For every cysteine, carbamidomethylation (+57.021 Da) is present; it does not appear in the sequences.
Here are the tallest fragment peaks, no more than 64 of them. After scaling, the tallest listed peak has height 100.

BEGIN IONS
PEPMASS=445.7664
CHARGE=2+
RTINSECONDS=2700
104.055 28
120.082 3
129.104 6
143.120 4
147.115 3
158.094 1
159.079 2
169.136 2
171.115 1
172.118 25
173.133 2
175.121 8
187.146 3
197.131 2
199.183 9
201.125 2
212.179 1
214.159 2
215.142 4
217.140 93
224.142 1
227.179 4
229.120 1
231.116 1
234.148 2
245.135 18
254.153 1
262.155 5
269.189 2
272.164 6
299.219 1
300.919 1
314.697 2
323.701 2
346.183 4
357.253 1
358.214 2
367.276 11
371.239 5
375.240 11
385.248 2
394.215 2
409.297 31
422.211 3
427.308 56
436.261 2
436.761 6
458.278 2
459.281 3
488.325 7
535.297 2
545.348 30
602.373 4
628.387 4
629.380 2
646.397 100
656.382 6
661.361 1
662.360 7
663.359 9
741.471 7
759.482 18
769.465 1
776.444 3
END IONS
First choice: MLTGLISR
Confidence: almost certain
Molecular formula: C38H71N11O11S
Explained intensity: 66%
Measured neutral mass: 889.518 Da
Residues whose order the peaks leave open: none
Peak labels:
mz,ion
104.055,immonium M
143.120,internal GL-CO
158.094,y1-NH3
159.079,internal TG
171.115,internal GL
175.121,y1
187.146,internal LT-CO
197.131,internal LT-H2O
199.183,internal LI-CO
201.125,internal IS
215.142,internal LT
217.140,a2
227.179,internal LI
245.135,b2
254.153,internal LTG-H2O
262.155,y2
272.164,internal LTG
314.697,y6-H2O^2
323.701,y6^2
346.183,b3
358.214,y3-NH3
371.239,y7-H2O^2
375.240,y3
385.248,internal LTGL
436.761,p-H2O^2
488.325,y4
545.348,y5
628.387,y6-H2O
629.380,b6
646.397,y6
741.471,y7-H2O
759.482,y7

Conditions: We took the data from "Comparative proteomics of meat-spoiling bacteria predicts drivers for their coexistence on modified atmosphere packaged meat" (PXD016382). Recorded for this sample: material: bacterial cells; medium: meat simulation medium; time: exponential growth phase. Enzyme used for proteolysis: trypsin. The peptide ions were fragmented by HCD; the mass spectrometer was Q Exactive HF-X.